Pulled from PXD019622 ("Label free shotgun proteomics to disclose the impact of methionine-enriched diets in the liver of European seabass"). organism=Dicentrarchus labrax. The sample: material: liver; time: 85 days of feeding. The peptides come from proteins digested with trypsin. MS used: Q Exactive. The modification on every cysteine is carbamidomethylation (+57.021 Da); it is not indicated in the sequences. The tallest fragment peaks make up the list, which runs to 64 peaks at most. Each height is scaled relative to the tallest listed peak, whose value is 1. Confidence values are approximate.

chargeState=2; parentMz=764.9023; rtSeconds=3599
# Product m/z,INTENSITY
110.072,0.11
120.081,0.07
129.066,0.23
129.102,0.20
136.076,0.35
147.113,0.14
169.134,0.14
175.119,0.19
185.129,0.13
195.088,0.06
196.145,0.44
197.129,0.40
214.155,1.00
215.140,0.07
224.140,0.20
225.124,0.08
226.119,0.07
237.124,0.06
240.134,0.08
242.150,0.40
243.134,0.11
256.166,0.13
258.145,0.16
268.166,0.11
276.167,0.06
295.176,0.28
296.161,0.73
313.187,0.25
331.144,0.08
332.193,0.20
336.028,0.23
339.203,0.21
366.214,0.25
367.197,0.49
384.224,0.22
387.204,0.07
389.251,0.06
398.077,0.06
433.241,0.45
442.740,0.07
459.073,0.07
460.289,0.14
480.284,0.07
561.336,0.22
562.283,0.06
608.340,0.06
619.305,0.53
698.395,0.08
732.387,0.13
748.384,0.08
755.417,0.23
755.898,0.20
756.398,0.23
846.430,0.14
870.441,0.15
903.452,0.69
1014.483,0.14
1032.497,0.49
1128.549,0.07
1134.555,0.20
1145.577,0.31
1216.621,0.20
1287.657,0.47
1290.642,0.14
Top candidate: QIAALEGNLGETGQK, probability 99%
Modified residues: none
Share of listed intensity explained: 67%
Cleavages seen: 12 of 14
Source protein: Si:ch211-243g18.2 (si:ch211-243g18.2, A0A8C4I6J9)
Organism: Dicentrarchus labrax
Neutral mass: 1527.790 Da
Order taken from the database: Q1-I2, G13-Q14
Identified fragments: {"y1-H2O": 129.102, "y1": 147.113, "internal-IA": 185.129, "a2": 214.155, "internal-LE-CO": 215.140, "b2-H2O": 224.140, "b2-NH3": 225.124, "b2": 242.150, "internal-LE": 243.134, "internal-IAA": 256.166, "y2-NH3": 258.145, "b3-H2O": 295.176, "b3-NH3": 296.161, "b3": 313.187, "y3": 332.193, "b4-H2O": 366.214, "b4-NH3": 367.197, "b4": 384.224, "y4": 433.241, "b5-NH3": 480.284, "y5": 562.283, "b6-H2O": 608.340, "y6": 619.305, "y7": 732.387, "prec-H2O++": 755.898, "prec-H2O++ M+1": 756.398, "y8": 846.430, "y9": 903.452, "y10-H2O": 1014.483, "y10": 1032.497, "y11-NH3": 1128.549, "y11": 1145.577, "y12": 1216.621, "y13": 1287.657}